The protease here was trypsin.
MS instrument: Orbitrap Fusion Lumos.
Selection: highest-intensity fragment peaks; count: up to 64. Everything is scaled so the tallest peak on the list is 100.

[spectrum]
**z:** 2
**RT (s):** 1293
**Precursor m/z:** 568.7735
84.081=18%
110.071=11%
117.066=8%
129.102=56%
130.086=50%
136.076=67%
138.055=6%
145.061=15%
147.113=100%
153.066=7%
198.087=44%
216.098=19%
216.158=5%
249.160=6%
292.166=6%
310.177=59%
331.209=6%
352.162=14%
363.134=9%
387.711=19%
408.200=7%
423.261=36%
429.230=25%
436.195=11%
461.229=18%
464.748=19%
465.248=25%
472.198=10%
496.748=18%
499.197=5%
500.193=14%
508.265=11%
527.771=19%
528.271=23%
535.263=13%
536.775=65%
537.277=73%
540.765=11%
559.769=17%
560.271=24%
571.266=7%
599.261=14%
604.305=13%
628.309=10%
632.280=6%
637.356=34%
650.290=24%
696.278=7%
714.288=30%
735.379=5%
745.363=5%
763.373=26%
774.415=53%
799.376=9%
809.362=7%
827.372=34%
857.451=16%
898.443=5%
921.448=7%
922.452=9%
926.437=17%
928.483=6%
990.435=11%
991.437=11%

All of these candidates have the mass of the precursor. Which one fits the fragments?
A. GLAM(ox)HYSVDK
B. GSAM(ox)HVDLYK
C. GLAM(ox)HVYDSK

Candidate B. b and y ions matched in the spectrum: 2 for A, 17 for B and 2 for C.

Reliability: 0.99
Peak identities:
- 147.11: y1 +K
- 310.18: y2 +Y
- 423.26: y3 +L
- 637.36: y5 +VD
- 774.42: y6 +H
- 387.71: y6++
- 921.45: y7 +M(ox)
- 461.23: y7++
- 496.75: y8++ +A
- 145.06: b2 +GS
- 216.10: b3 +A
- 363.13: b4 +M(ox)
- 500.19: b5 +H
- 599.26: b6 +V
- 714.29: b7 +D
- 827.37: b8 +L
- 990.44: b9 +Y
- 129.10: y1-H2O
- 130.09: y1-NH3
- 292.17: y2-H2O
- 857.45: y7-CH4SO
- 429.23: y7-CH4SO++
- 928.48: y8-CH4SO
- 464.75: y8-CH4SO++
- 198.09: b3-H2O
- 436.20: b5-CH4SO
- 535.26: b6-CH4SO
- 650.29: b7-CH4SO
- 696.28: b7-H2O
- 763.37: b8-CH4SO
- 809.36: b8-H2O
- 926.44: b9-CH4SO
- 117.07: a2
- 472.20: a5
- 571.27: a6
- 799.38: a8
- 536.78: prec-CH4SO++
- 559.77: prec-H2O++
- 352.16: HVD internal
- 465.25: HVDL internal
- 499.20: M(ox)HVD internal
- 84.08: K-NH3 immonium
- 110.07: H immonium
- 136.08: Y immonium
- 537.28: prec-CH4SO++ isotope
- 991.44: b9 isotope